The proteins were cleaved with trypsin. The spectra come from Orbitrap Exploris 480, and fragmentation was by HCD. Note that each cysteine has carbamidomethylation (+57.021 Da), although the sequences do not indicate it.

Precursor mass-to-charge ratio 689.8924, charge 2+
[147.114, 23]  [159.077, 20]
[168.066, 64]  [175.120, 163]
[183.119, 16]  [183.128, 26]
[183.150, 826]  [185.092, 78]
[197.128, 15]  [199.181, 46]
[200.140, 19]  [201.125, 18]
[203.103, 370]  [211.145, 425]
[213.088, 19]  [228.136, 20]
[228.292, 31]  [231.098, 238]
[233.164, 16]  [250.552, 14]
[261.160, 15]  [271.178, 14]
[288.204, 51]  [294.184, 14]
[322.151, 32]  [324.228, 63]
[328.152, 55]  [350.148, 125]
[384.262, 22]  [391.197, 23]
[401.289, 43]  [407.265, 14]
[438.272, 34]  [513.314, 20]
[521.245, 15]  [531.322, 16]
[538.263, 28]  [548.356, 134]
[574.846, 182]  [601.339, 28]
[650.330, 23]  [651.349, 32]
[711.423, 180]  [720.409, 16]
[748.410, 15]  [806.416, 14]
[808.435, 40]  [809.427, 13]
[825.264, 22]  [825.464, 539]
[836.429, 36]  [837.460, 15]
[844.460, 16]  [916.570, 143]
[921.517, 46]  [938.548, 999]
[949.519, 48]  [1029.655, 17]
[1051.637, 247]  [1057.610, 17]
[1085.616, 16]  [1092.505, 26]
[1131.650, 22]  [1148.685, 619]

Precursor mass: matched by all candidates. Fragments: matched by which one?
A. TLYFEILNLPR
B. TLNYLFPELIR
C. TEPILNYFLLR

Choice C, TEPILNYFLLR.

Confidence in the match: very strong
Matched peaks: y7 938.55, internal PI-CO 183.15, y9 1148.69, y6 825.46, internal PI 211.15, a2 203.10, y8 1051.64, b2 231.10, y9^2 574.85, y5 711.42, y1 175.12, y4 548.36, internal PIL 324.23, b3 328.15, y2 288.20, y7-NH3 921.52, y3 401.29, y6-NH3 808.44, internal PILN 438.27, internal PILNY 601.34, internal LNY 391.20, y3-NH3 384.26, y9-NH3 1131.65, internal LN 228.14, b2-H2O 213.09, internal LN-CO 200.14, internal FL-CO 233.16, internal PILNYF 748.41, internal FL 261.16, y2-NH3 271.18